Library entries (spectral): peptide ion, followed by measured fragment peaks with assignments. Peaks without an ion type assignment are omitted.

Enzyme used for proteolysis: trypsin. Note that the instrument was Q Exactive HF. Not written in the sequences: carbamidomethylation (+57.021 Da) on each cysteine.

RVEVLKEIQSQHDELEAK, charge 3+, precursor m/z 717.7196
201.12 17 y_2-NH3,
218.15 100 y_2,
329.18 17 y_3-H2O,
418.75 23 b_7-H2O++,
419.24 72 b_7-NH3++,
427.75 22 b_7++,
460.28 19 y_4,
484.29 25 b_4,
548.33 17 b_9++,
571.31 15 y_5-H2O,
597.37 61 b_5,
649.32 14 y_11++,
704.35 18 y_6,
712.04 76 p-NH3+++,
781.92 49 b_13++,
841.40 22 y_7,
846.44 66 b_14++,
854.51 26 b_7,
902.98 26 b_15++,
903.48 50 b_15++ M+1,
958.99 19 b_16-NH3++,
967.51 73 b_16++,
1003.02 51 b_17++,
1056.50 57 y_9
Probability correct: 0.99

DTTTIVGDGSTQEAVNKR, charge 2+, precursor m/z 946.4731
175.12 10 y_1,
185.09 2 int. TT-H2O,
203.10 2 int. TT,
215.14 2 int. TI,
217.08 6 b_2,
300.12 9 b_3-H2O,
303.21 2 y_2,
318.13 2 b_3,
401.17 52 b_4-H2O,
417.26 9 y_3,
419.18 13 b_4,
504.27 5 a_5,
514.25 42 b_5-H2O,
516.32 5 y_4,
532.26 10 b_5,
545.29 6 y_10++,
587.37 9 y_5,
602.79 2 y_11++,
613.32 5 b_6-H2O,
631.32 13 y_12++,
671.83 1 y_13-H2O++,
680.84 15 y_13++,
716.41 5 y_6,
737.38 9 y_14++,
778.90 2 y_15-H2O++,
787.91 7 y_15++,
838.43 6 y_16++,
844.46 6 y_7,
888.96 2 y_17++,
928.47 5 y_8-NH3,
937.47 9 p-H2O++,
1032.54 6 y_9,
1089.56 37 y_10,
1204.59 15 y_11,
1243.59 2 y_12-H2O,
1244.60 5 y_12-NH3,
1261.61 100 y_12,
1342.67 2 y_13-H2O,
1360.68 66 y_13,
1473.75 13 y_14,
1574.82 2 y_15
Probability correct: 0.99

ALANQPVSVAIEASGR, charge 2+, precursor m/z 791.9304
157.13 11 a_2,
158.09 3 y_1-NH3,
169.13 3 int. PV-CO,
171.11 3 int. VA,
175.12 8 y_1,
185.13 17 b_2,
186.09 7 int. AN,
197.13 1 int. PV,
232.14 2 y_2,
243.11 9 int. NQ,
256.17 7 b_3,
299.17 1 int. LAN,
314.15 10 int. ANQ,
319.17 3 y_3,
325.19 3 int. QPV,
342.21 1 a_4,
353.18 1 b_4-NH3,
370.21 8 b_4,
390.21 12 y_4,
480.26 1 b_5-H2O,
481.24 7 b_5-NH3,
498.27 11 b_5,
543.30 5 y_11++,
598.33 7 y_12-H2O++,
763.41 1 b_8-H2O,
783.41 6 p-NH3++,
971.52 1 y_10-NH3,
988.55 7 y_10,
1067.58 3 y_11-H2O,
1068.56 1 y_11-NH3,
1085.60 100 y_11,
1196.62 5 y_12-NH3,
1213.66 6 y_12,
1327.69 4 y_13,
1398.74 2 y_14
Probability correct: 0.99